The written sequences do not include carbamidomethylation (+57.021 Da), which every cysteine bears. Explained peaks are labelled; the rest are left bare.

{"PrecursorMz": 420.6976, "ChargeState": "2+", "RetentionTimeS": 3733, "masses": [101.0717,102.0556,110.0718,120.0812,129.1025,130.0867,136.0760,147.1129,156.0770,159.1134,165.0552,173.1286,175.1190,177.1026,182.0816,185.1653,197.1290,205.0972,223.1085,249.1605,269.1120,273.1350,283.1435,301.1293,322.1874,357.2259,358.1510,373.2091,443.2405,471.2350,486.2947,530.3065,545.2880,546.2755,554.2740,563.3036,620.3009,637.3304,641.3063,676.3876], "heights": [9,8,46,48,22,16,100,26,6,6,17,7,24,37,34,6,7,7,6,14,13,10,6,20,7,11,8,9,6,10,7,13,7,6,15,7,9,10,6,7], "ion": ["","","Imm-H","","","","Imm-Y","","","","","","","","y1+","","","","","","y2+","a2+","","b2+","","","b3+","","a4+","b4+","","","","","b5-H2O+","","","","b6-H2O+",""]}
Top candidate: HYGITSY [very high]
Modifications: none; Calculated monoisotopic mass: 839.3814 Da; Precursor mass error: -0.9 ppm; Backbone bonds with an ion: 5 of 6; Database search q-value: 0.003; Protein: Cathepsin B (CTSB, P43233); Location: 225-231; Organism: Gallus gallus; Specificity: one end was not made by the enzyme; Stretches of unproven order: H1-Y2

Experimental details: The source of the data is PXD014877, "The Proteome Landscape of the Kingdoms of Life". The sample: organism: Gallus gallus; fraction: high-pH fraction 7. Digestion was done with trypsin. For these measurements the instrument was Q Exactive and fragmentation was done by HCD.